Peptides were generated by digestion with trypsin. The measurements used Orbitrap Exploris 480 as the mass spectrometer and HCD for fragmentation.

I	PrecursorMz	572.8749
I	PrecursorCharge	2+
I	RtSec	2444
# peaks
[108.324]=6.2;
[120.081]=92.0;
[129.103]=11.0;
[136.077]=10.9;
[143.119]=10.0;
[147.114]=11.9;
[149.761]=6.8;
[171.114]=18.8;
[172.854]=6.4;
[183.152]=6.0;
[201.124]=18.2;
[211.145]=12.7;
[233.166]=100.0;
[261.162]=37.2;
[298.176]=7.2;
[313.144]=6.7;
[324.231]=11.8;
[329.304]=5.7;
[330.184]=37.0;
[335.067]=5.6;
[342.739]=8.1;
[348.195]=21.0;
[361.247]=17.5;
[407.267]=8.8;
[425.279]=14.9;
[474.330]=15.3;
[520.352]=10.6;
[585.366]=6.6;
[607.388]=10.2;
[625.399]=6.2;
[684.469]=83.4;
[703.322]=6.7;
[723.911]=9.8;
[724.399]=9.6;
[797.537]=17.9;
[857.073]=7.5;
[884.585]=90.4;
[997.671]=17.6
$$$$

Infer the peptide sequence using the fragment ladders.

The precursor m/z of 572.8749 at charge 2+ translates to a neutral mass of 1143.735 Da.

Beginning at water plus a proton (19.018), read the y ions from the C-terminus:
y1 147.114: +128.096 = K
y3 361.247: +214.133 = a gap that may be L/I + T (this step gives no order)
y4 474.330: +113.083 = L/I
y6 684.469: +210.139 = a gap that may be L/I + P (this step gives no order)
y8 884.585: +200.116 = a gap that may be L/I + S, or T + V (this step gives no order)
y9 997.671: +113.086 = L/I
Taking the last y ion from MH+ leaves 147.07 = F

b fragments, read from the N-terminus, starting with one proton (1.007):
b2 261.162: +260.155 = a gap that may be F + L/I (this step gives no order)
b3 348.195: +87.033 = S

Between the cleavages of b 348.195 and y 684.469, by the precursor mass: 113.09 = L/I

These singly charged ions give only part of the sequence: FLSL[gap 210.139]L[gap 214.133]K. Each L may be isoleucine.

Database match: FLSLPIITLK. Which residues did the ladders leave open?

PI weighs 210.137, for the gap of 210.139.
TL weighs 214.132, for the gap of 214.133.
The peptide's calculated mass is 1143.727 Da.

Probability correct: 99%
Assigned peaks: 147.114 y1; 361.247 y3; 474.330 y4; 684.469 y6; 342.739 y6^2; 884.585 y8; 997.671 y9; 261.162 b2; 348.195 b3; 129.103 y1-H2O; 330.184 b3-H2O; 233.166 a2; 183.152 internal-LP-CO; 201.124 internal-LS; 211.145 internal-LP; 298.176 internal-SLP; 324.231 internal-LPI; 425.279 internal-PIIT; 120.081 imm(F)